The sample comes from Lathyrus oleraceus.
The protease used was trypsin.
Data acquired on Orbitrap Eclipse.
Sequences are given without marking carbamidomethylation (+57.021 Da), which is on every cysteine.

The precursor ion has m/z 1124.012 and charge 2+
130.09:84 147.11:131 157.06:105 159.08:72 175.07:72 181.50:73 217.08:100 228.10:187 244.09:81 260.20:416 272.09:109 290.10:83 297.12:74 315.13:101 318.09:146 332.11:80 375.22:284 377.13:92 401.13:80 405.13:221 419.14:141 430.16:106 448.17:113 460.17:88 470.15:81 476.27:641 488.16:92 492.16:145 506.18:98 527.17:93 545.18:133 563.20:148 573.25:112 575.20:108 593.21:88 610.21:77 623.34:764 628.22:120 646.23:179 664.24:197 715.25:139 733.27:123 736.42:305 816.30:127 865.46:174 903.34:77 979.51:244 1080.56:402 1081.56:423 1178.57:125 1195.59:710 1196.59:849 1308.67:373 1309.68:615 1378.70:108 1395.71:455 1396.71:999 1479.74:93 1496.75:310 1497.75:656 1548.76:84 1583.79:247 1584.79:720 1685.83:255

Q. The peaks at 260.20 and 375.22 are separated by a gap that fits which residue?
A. That is a gap of 115.02, so it matches aspartate (D) (residue mass 115.03).

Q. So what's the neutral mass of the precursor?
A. By the relation M = (m/z − 1.00728) × 2, M is 2246.009 Da.

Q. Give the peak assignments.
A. y1-NH3 at 130.09; y1 at 147.11; SS-H2O internal at 157.06; b2 at 159.08; SS internal at 175.07; DT internal at 217.08; b3-H2O at 228.10; NE internal at 244.09; y2 at 260.20; SSD-H2O internal at 272.09; SSD internal at 290.10; b4-H2O at 315.13; SDD internal at 318.09; DDT internal at 332.11; y3 at 375.22; SSSD internal at 377.13; SSDD internal at 405.13; SDDT internal at 419.14; b5-H2O at 430.16; b5 at 448.17; DTNE internal at 460.17; y4 at 476.27; b6-H2O at 545.18; b6 at 563.20; y5 at 623.34; b7-H2O at 646.23; b7 at 664.24; b8-H2O at 733.27; y6 at 736.42; y7 at 865.46; y8 at 979.51; y9 at 1080.56; y9 13C at 1081.56; y10-NH3 at 1178.57; y10 at 1195.59; y10 13C at 1196.59; y11 at 1308.67; y12 at 1395.71; y13 at 1496.75; y14 at 1583.79

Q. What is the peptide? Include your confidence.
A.
1. ASSSDDTSTSLDTNELFTDLK, 99%

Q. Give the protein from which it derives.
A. Cyanobacterial aminoacyl-tRNA synthetase CAAD domain-containing protein (KIW84_030197, A0A9D4XMP0, Pisum sativum), residues 105 to 125.